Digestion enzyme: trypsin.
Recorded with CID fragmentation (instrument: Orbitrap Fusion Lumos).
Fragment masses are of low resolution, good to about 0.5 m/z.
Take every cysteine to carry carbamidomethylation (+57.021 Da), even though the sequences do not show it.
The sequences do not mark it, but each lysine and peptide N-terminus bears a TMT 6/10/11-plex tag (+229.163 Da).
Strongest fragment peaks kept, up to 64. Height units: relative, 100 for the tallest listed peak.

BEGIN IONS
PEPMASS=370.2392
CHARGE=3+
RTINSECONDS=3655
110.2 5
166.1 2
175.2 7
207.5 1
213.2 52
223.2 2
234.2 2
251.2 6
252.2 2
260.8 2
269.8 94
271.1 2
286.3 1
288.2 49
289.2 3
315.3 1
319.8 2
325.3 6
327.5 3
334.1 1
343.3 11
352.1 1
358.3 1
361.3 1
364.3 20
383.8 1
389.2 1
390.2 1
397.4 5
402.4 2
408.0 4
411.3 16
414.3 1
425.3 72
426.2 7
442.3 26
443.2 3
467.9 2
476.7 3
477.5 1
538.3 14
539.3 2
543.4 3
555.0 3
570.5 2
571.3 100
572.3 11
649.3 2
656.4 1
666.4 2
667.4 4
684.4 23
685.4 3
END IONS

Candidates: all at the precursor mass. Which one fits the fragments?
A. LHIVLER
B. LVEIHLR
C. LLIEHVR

The answer is LVEIHLR, option B. Matches among the b and y ions: 5 for A, 15 for B and 7 for C.

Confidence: 99%
What each peak is: 571.3 -> b3; 269.8 -> y4²⁺; 425.3 -> y3; 213.2 -> y3²⁺; 288.2 -> y2; 442.3 -> b2; 684.4 -> b4; 364.3 -> prec-H2O³⁺; 411.3 -> b5²⁺; 538.3 -> y4; 572.3 -> b3 13C; 343.3 -> b1; 426.2 -> y3 13C; 175.2 -> y1; 325.3 -> y5-H2O²⁺; 110.2 -> immonium H; 667.4 -> y5; 685.4 -> b4 13C; 443.2 -> b2 13C; 543.4 -> a3; 666.4 -> b4-H2O; 467.9 -> b6²⁺; 271.1 -> y2-NH3; 539.3 -> y4 13C